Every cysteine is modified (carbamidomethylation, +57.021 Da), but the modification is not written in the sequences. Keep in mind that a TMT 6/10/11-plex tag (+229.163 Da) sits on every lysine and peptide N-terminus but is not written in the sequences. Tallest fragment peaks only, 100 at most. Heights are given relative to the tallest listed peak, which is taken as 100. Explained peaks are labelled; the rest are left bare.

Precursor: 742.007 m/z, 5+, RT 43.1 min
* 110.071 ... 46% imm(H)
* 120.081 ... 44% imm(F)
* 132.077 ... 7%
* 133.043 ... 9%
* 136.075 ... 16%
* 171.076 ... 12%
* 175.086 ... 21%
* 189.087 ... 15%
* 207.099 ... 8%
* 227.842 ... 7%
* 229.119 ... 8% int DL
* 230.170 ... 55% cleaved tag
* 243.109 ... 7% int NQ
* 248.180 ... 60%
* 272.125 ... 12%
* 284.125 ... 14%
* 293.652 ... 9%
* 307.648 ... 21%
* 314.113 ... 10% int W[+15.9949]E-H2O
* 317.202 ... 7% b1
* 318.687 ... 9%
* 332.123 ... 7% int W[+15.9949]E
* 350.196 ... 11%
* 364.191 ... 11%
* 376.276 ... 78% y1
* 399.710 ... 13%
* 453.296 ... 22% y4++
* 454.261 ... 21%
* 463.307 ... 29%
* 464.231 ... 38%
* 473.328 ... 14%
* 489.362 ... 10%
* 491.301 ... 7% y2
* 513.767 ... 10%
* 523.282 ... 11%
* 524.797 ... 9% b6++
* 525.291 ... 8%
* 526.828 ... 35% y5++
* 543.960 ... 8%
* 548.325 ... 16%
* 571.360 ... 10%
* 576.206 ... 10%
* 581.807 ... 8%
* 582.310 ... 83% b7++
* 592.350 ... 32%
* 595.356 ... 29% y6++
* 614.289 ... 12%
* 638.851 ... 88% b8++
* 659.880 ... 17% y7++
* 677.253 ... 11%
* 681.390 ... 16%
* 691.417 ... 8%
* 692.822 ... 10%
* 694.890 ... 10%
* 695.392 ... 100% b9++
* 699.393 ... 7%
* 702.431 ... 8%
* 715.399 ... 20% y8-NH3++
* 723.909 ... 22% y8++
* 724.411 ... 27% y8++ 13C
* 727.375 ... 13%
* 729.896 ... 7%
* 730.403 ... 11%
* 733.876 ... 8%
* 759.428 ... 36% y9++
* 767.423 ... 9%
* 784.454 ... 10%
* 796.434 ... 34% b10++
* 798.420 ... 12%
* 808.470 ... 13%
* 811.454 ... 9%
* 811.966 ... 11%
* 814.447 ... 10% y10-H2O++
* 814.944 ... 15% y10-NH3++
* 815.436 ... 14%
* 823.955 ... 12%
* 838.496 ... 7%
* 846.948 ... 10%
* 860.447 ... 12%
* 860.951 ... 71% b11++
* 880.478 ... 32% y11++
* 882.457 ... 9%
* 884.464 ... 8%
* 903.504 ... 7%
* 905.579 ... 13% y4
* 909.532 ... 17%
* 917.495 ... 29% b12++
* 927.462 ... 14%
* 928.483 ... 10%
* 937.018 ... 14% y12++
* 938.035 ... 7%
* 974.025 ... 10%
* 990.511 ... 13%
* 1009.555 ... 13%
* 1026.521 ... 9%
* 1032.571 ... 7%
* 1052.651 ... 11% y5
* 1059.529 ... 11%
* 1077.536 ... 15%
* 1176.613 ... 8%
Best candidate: SMGGKEDLIW[+15.9949]ELLNQAQEHFGKDK
Confidence in the match: very strong, 99%
Next best: none found
Molecular formula: C154[13C]16H269N37[15N]4O48S | Calculated mass: 3705.0008 Da | Intensity explained: 53% | Cleavages seen: 17 of 23 | From protein: Serotransferrin (TF, P02787) | Position in protein: 274-297 | Taxon: Homo sapiens | Precursor neutral mass: 3704.999 Da

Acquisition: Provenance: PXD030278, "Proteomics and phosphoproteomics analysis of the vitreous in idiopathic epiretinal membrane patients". The sample was taken from Homo sapiens. Conditions of this sample: material: vitreous humor. Digest: trypsin. For these measurements the instrument was Orbitrap Exploris 480 and fragmentation was done by HCD.